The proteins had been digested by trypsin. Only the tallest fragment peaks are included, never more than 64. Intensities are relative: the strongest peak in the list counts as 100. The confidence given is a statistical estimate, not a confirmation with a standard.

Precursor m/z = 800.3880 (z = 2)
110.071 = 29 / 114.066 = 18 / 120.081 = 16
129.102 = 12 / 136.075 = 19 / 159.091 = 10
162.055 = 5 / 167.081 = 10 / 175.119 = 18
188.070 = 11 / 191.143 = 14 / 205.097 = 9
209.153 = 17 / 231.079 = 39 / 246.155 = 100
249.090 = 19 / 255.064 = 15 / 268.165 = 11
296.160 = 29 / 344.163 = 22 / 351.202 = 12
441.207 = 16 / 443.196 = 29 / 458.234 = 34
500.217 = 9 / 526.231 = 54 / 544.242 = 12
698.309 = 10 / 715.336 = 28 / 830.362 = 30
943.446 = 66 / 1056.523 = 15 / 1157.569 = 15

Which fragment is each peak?
175.119	y1+ +R
246.155	y2+ +A
458.234	y4+ +PD
715.336	y6+ +QE
830.362	y7+ +D
943.446	y8+ +L
1056.523	y9+ +I
1157.569	y10+ +T
296.160	b3+ +[Gln->pyro-Glu]-QAI
443.196	b4+ +M[Oxidation]
544.242	b5+ +T
441.207	y4-NH3+
698.309	y6-NH3+
526.231	b5-H2O+
268.165	a3+
231.079	int. M[Oxidation]T-H2O
249.090	int. M[Oxidation]T

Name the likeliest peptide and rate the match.
[Gln->pyro-Glu]-QAIM[Oxidation]TILDQEPDAR (0.99)

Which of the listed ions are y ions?
y1, y2, y4, y6, y7, y8, y9 and y10.

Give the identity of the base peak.
You are looking at y2+ at m/z 246.155, which corresponds to the last 2 residues (AR), charge 1+.